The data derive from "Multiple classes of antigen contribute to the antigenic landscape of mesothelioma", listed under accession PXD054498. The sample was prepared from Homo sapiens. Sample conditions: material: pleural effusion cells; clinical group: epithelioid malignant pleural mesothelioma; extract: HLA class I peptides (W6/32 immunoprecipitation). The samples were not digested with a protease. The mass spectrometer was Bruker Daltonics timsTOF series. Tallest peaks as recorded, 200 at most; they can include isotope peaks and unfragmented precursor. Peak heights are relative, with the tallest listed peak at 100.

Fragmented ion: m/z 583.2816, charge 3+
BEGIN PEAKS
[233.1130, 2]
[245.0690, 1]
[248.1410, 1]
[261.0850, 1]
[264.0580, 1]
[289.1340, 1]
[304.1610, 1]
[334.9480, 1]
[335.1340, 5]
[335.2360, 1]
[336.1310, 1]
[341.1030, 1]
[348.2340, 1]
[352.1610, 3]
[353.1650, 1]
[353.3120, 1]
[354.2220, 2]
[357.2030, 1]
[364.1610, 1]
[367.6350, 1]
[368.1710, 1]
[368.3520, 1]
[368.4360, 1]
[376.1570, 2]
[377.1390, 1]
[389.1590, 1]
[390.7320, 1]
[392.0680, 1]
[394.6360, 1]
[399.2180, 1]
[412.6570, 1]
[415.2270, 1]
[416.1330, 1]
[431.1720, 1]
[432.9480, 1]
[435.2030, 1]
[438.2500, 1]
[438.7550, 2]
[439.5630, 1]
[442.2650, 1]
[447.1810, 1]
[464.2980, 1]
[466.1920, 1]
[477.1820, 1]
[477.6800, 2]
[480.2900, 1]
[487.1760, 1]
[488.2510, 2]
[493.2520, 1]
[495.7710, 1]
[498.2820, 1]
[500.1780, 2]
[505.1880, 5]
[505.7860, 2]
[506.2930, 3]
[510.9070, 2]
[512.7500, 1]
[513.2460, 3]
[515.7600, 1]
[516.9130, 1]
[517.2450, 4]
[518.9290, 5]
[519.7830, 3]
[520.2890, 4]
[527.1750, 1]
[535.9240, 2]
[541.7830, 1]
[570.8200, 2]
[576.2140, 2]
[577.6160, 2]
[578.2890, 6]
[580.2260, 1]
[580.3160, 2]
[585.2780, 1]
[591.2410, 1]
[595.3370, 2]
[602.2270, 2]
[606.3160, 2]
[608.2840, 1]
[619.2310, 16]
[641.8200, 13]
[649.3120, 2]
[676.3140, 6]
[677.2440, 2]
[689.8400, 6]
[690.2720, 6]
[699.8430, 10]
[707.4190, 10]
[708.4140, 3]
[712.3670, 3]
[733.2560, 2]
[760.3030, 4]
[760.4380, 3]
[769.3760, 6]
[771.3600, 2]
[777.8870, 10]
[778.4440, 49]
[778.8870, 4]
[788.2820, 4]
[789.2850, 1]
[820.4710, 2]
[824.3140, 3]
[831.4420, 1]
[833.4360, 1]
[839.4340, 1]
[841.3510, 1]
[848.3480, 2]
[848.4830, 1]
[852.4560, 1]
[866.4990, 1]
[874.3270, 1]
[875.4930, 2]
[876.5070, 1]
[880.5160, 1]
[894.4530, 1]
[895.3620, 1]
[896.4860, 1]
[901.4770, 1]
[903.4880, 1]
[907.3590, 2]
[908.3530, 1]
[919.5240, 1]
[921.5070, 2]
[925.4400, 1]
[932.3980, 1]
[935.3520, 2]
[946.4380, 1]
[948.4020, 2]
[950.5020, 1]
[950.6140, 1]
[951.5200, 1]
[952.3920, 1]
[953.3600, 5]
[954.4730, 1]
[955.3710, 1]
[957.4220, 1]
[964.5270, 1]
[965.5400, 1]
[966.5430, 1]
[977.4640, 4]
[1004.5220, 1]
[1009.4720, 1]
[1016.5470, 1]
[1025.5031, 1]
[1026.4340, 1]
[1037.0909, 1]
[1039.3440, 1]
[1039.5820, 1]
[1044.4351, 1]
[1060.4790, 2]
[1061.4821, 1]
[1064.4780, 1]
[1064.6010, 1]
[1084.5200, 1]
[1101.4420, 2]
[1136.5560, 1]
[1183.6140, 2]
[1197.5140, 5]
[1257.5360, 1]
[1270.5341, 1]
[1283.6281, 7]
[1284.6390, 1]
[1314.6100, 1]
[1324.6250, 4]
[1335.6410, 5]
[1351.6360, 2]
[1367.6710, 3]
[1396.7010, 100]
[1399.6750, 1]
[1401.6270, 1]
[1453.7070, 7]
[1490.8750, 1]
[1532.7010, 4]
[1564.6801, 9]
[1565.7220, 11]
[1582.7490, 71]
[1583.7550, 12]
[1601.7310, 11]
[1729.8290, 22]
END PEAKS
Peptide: AKHKELAPYDENWF (confidence 99%)
Theoretical neutral mass: 1746.8366 Da | Precursor error: -7.8 ppm | Intensity explained: 53% | Protein's organism: Homo sapiens | Precursor neutral mass: 1746.823 Da
What each peak is: 352.1610 is y2 | 466.1920 is y3 | 707.4190 is b6 | 354.2220 is b6^2 | 778.4440 is b7 | 875.4930 is b8 | 438.2500 is b8^2 | 519.7830 is b9^2 | 641.8200 is b11^2 | 1396.7010 is b12 | 1582.7490 is b13 | 952.3920 is y7-18 | 953.3600 is y7-17 | 760.4380 is b7-18 | 1136.5560 is b10-17 | 689.8400 is b12-18^2 | 1564.6801 is b13-18 | 1565.7220 is b13-17 | 577.6160 is prec-17^3 | 442.2650 is internal-KELA | 447.1810 is internal-APYD | 505.1880 is internal-PYDE | 619.2310 is internal-PYDEN | 353.1650 is y2 isotope | 708.4140 is b6 isotope | 876.5070 is b8 isotope | 1583.7550 is b13 isotope